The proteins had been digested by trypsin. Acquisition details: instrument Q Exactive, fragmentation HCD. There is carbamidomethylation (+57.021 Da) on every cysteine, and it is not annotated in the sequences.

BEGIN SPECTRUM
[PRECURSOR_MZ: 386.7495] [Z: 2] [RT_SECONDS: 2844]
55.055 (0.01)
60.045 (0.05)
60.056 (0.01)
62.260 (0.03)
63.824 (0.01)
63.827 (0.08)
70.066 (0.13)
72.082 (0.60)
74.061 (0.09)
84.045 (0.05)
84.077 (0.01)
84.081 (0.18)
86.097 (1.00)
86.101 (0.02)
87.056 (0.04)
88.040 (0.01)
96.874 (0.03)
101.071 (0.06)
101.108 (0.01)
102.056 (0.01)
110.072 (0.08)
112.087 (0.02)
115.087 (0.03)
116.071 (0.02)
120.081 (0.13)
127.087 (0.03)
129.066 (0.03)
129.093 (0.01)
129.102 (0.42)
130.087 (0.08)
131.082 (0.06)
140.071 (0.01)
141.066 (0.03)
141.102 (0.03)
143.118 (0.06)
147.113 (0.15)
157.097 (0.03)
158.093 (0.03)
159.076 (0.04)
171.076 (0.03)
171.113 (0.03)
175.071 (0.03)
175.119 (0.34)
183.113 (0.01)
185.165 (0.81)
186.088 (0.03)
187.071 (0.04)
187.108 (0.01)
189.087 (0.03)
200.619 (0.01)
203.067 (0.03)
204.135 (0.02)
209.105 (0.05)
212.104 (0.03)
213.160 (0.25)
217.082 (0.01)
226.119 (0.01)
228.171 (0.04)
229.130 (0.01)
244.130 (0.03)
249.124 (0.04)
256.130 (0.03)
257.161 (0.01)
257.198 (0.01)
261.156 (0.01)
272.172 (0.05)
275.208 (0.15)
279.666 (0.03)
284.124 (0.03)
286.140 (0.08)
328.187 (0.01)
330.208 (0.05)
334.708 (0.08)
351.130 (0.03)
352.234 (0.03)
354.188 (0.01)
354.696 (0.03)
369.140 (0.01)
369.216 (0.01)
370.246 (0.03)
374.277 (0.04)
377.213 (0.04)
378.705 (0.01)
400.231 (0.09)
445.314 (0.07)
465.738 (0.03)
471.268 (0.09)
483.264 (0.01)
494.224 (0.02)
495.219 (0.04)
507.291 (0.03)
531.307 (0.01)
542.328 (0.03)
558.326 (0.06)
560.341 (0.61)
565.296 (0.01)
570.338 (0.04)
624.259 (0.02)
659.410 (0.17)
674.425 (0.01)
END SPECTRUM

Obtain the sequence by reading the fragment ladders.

Neutral precursor mass: 771.484 Da, from m/z 386.7495 at charge 2+.

y ladder, starting at 19.018 for water plus a proton, read from the C-terminus:
y1 147.113: +128.095 = K
y2 275.208: +128.095 = K
y3 374.277: +99.069 = V
y4 445.314: +71.037 = A
y5 560.341: +115.027 = D
y6 659.410: +99.069 = V
What is left from the last y ion to MH+: 113.08 = L/I

Stepping through the b ions from the N-terminus, beginning from a proton (1.007):
b2 213.160: +212.153 = perhaps L/I + V (order unknown)
b3 328.187: +115.027 = D

The peptide matched here is LVDAVKK; its mass is calculated as 771.485 Da. The mass differences alone cannot distinguish L from I.

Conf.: near certain, 99%
Explained peaks: y1 147.113; y2 275.208; y3 374.277; y4 445.314; y5 560.341; y6 659.410; y6²⁺ 330.208; b2 213.160; b3 328.187; y1-H2O 129.102; y1-NH3 130.087; y2-H2O 257.198; y5-H2O 542.328; a2 185.165; internal AV-CO 143.118; internal DA-CO 159.076; internal AV 171.113; internal DA 187.071; internal VK 228.171; internal VDA 286.140; imm V 72.082; imm K-NH3 84.081; imm L/I 86.097; imm D 88.040; imm K 101.108